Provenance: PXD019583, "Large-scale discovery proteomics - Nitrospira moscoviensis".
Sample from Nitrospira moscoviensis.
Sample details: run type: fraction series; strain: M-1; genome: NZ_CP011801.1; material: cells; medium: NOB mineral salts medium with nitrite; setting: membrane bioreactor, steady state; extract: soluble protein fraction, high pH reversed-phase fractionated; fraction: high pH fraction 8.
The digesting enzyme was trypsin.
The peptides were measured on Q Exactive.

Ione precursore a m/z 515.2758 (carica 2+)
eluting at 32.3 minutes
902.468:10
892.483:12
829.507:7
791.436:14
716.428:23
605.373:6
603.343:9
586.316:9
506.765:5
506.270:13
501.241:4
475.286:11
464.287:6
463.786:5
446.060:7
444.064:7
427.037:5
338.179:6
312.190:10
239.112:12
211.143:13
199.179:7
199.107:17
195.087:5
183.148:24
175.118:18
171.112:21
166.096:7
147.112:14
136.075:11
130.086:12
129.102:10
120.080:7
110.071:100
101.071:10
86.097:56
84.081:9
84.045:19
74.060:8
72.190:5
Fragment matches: 74.060: Imm-T | 84.045: Imm-E-H2O | 86.097: Imm-L/I | 110.071: Imm-H | 120.080: Imm-F | 171.112: int IG | 175.118: y1 | 239.112: b2 | 506.270: precursor-H2O^2 | 506.765: precursor-NH3^2 | 605.373: y5 | 791.436: y7 | 892.483: y8
Proposed peptide: HTGEIGLFR
Certainty: 99%
PTMs: none
Elemental formula: C46H72N14O13
Calculated mass: 1028.5403 Da
Matched intensity: 53%
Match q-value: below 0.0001
Source protein: Alanine--tRNA ligase (alaS, A0A0K2GD80)
Species: Nitrospira moscoviensis
Precursor neutral mass: 1028.537 Da
Probable second peptide in the scan: TPIIQGSALK [z=2] - 147.112: y1 | 199.107: b2 | 312.190: b3 | 475.286: y5 | 603.343: y6 | 716.428: y7 | 829.507: y8